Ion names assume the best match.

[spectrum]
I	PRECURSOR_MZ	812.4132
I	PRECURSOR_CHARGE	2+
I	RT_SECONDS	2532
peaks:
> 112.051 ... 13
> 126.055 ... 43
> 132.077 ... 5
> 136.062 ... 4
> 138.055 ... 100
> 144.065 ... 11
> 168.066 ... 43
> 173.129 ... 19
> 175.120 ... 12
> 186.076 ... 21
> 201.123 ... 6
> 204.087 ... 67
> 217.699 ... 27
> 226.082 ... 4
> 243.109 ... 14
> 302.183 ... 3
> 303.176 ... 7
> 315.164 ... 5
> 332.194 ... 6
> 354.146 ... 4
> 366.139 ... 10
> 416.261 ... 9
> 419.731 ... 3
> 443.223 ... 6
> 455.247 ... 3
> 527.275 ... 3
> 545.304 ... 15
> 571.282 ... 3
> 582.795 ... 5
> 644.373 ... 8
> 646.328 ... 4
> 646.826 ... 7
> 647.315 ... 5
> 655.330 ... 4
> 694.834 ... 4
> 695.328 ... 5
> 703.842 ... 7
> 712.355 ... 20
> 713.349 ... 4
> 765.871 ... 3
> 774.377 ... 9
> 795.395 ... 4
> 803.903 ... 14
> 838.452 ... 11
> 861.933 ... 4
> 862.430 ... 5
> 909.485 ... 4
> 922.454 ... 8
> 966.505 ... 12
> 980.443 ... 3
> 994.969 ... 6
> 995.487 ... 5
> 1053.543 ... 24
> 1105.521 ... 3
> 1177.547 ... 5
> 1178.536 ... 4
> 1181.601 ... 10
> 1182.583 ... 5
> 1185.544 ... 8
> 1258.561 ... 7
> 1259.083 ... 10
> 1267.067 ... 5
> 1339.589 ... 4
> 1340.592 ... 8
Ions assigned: a2 at 173.129, y1 at 175.120, b2 at 201.123, y2 at 303.176, b3 at 315.164, y3 at 416.261, b4 at 443.223, y7^2 at 455.247, y9^2 at 527.275, y4 at 545.304, b5 at 571.282, y10-NH3^2 at 582.795, y5 at 644.373, y11-H2O^2 at 646.328, y11-NH3^2 at 646.826, y11^2 at 655.330, y12-NH3^2 at 703.842, y12^2 at 712.355, precursor-NH3^2 at 803.903, y6 at 838.452, y7 at 909.485, y8 at 966.505, b9 at 980.443, y9 at 1053.543, y10 at 1181.601
Suggested sequence: SINQQSGAH[+57.0215]VELQR (high, 90%)
Chemical formula: C66H110N24O24 | Theoretical neutral mass: 1622.8125 Da | Cleavages seen: 12 of 13 | Observed mass: 1622.812 Da | Residues the ladder does not order: S1-I2

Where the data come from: Sample from Homo sapiens. Conditions of this sample: material: induced regulatory CD4+ T cells; treatment: UV crosslinking; extract: oligo-dT RNA interactome capture eluate, RNase treated. The protein sample was treated with trypsin for digestion. The peptide ions were fragmented by HCD; the mass spectrometer was Q Exactive HF.